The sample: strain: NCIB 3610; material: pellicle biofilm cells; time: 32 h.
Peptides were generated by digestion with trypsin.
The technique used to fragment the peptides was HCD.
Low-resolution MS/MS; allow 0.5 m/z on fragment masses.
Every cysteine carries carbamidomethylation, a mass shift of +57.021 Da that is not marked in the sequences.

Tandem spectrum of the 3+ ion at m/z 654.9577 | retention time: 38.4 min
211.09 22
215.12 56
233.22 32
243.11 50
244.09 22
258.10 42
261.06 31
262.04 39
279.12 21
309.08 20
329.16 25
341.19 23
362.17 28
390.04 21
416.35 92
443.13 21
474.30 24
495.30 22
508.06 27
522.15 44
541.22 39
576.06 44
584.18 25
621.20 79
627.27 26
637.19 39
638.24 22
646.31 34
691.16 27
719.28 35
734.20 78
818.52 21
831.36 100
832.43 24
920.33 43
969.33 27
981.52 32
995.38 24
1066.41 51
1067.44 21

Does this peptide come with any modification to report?
No modifications to list.

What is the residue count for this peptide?
Its length is 17 residues.

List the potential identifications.
TCSNIDYDYPIVCTGGK
Probability correct: 0.99

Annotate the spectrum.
[(243.11, "y3-H2O"), (261.06, "y3"), (262.04, "b2"), (362.17, "y4"), (416.35, "y8^2"), (522.15, "y5"), (576.06, "b5"), (621.20, "y6"), (637.19, "y11^2"), (691.16, "b6"), (734.20, "y7"), (831.36, "y8"), (832.43, "y8 M+1"), (969.33, "b8")]